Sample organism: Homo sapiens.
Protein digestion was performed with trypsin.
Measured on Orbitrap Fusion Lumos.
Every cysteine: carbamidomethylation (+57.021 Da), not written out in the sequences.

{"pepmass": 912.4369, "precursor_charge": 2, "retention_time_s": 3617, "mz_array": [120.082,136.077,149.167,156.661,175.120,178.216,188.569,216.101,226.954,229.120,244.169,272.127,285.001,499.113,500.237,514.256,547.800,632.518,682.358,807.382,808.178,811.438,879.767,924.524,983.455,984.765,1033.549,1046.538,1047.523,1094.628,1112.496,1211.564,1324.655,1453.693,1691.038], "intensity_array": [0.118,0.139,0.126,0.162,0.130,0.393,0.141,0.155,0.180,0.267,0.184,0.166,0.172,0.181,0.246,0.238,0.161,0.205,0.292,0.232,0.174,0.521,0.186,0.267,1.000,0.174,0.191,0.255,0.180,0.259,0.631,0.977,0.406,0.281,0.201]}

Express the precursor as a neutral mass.
1822.859 Da, which is the difference m/z − 1.00728 multiplied by 2.

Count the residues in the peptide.
Residue count: 17.

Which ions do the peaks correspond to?
136.077: immonium Y
175.120: y(1)+
229.120: b(2)+
272.127: int. EAA
500.237: b(5)+
682.358: y(6)+
983.455: y(9)+
1112.496: y(10)+
1211.564: y(11)+
1324.655: y(12)+
1453.693: y(13)+

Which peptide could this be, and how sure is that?
VEAAEIVEGEDSAYSVR - secure

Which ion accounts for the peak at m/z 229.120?
The signal at m/z 229.120 is annotated b(2)+: the first 2 residues (VE), charge 1+.